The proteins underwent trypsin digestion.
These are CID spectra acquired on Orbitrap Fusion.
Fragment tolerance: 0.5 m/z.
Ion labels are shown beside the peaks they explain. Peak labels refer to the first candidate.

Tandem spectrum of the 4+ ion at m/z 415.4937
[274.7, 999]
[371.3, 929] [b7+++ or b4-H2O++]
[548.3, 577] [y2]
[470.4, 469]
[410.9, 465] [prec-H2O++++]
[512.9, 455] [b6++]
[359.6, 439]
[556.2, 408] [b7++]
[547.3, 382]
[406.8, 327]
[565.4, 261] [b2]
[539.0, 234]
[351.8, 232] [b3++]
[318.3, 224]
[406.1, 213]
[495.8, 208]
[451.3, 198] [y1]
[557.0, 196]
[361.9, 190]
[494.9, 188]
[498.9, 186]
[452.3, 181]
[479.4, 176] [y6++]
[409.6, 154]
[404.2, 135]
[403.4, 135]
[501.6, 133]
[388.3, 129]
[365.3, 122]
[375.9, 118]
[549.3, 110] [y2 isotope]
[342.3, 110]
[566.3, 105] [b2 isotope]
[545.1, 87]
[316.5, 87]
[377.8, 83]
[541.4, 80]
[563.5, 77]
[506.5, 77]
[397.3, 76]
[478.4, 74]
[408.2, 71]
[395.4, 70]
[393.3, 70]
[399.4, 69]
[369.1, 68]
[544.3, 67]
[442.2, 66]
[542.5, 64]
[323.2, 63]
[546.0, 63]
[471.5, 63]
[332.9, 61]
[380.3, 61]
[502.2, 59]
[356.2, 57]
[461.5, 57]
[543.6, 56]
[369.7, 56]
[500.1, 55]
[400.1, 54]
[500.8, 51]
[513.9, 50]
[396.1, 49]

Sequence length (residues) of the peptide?
The peptide is 9 residues long.

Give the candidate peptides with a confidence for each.
  [TMTpro]-FIHGQHSPK[TMTpro]	0.98